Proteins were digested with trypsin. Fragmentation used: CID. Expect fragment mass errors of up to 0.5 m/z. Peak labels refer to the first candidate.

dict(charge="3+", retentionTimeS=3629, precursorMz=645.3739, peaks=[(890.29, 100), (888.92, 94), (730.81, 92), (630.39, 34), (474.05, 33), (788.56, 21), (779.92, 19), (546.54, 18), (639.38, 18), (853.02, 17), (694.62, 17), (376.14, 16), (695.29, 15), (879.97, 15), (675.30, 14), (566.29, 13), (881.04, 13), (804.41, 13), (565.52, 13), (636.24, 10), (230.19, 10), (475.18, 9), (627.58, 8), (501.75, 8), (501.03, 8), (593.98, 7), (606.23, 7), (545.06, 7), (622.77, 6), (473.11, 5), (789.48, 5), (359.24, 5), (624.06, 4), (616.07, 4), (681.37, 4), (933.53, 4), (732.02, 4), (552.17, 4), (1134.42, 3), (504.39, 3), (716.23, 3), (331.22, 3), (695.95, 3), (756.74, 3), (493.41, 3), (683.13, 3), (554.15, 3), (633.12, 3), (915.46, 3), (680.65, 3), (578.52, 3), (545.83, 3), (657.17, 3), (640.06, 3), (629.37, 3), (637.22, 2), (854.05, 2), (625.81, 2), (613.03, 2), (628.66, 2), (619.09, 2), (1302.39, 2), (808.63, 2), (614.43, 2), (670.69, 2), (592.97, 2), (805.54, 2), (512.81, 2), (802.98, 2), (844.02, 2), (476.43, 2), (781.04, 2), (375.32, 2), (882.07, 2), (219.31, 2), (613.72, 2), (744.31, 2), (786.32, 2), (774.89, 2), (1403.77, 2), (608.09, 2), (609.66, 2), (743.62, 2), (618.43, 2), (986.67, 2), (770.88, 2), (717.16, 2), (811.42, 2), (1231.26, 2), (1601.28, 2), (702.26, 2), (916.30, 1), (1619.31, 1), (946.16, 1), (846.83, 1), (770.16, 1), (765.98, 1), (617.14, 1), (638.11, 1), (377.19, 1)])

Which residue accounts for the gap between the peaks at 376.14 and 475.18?
The spacing comes out at 99.04. That corresponds to valine (V), residue mass 99.07.

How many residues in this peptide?
11 amino acid residues.

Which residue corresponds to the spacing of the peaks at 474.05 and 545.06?
The distance between the peaks is 71.01, which fits the residue mass of alanine (A), 71.04.

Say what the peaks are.
376.14 y1 +K(tmt), 475.18 y2 +V, 675.30 y4 +EA, 804.41 y5 +E, 933.53 y6 +E, 788.56 y10^2, 474.05 b2 +(tmt)-ED, 545.06 b3 +A, 566.29 b6^2 +VK(tmt)E, 630.39 b7^2 +E, 694.62 b8^2 +E, 779.92 b10^2 +AV, 730.81 y9^2 or b9^2, 639.38 precursor-H2O^3, 377.19 y1 13C, 805.54 y5 13C

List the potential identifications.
{"(tmt)-EDAVK(tmt)EEEAVK(tmt)": 0.99}

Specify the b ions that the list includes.
b2, b3, b6, b7, b8 and b10.

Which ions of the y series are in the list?
y1, y2, y4, y5, y6 and y10.

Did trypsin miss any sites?
Count: 1. Location: after K5.

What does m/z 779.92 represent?
The ion b10^2 gives the peak at m/z 779.92; it corresponds to the first 10 residues (EDAVKEEEAV), charge 2+.